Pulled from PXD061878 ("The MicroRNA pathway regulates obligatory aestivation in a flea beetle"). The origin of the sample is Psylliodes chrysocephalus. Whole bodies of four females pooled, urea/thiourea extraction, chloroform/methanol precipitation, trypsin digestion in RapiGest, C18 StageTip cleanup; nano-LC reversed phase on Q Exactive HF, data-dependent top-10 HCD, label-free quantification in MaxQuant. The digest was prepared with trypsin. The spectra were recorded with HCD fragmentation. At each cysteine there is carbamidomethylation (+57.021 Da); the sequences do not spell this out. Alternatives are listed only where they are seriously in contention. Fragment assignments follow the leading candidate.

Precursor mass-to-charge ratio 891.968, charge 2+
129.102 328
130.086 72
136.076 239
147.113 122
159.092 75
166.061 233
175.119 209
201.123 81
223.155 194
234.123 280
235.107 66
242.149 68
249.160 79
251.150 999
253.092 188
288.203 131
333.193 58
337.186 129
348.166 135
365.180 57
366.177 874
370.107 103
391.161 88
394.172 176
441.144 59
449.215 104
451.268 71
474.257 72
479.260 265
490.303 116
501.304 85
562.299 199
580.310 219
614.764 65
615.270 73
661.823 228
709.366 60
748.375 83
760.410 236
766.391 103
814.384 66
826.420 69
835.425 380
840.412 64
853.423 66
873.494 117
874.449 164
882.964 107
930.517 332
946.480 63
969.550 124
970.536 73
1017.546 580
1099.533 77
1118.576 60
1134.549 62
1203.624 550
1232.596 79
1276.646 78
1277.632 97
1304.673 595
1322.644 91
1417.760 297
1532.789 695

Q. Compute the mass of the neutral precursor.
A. With 1.00728 as the proton mass, (m/z − 1.00728) × 2 = 1781.921 Da.

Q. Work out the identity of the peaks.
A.
| m/z | ion |
|---|---|
| 175.119 | y1 +R |
| 288.203 | y2 +L |
| 760.410 | y6 |
| 873.494 | y7 +L |
| 930.517 | y8 +G |
| 1017.546 | y9 +S |
| 1203.624 | y10 +W |
| 1304.673 | y11 +T |
| 1417.760 | y12 +L |
| 1532.789 | y13 +D |
| 835.425 | y14(2+) +H |
| 251.150 | b2 +LH |
| 366.177 | b3 +D |
| 479.260 | b4 +L |
| 580.310 | b5 +T |
| 766.391 | b6 +W |
| 853.423 | b7 +S |
| 748.375 | b13(2+) |
| 826.420 | y14-H2O(2+) |
| 348.166 | b3-H2O |
| 562.299 | b5-H2O |
| 223.155 | a2 |
| 451.268 | a4 |
| 882.964 | precursor-H2O(2+) |
| 242.149 | QL internal |
| 253.092 | HD internal |
| 159.092 | W immonium |

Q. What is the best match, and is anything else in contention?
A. LHDLTWSGLGTWQLR 99%

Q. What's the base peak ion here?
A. You are looking at b2 at m/z 251.150, which corresponds to the first 2 residues (LH), charge 1+.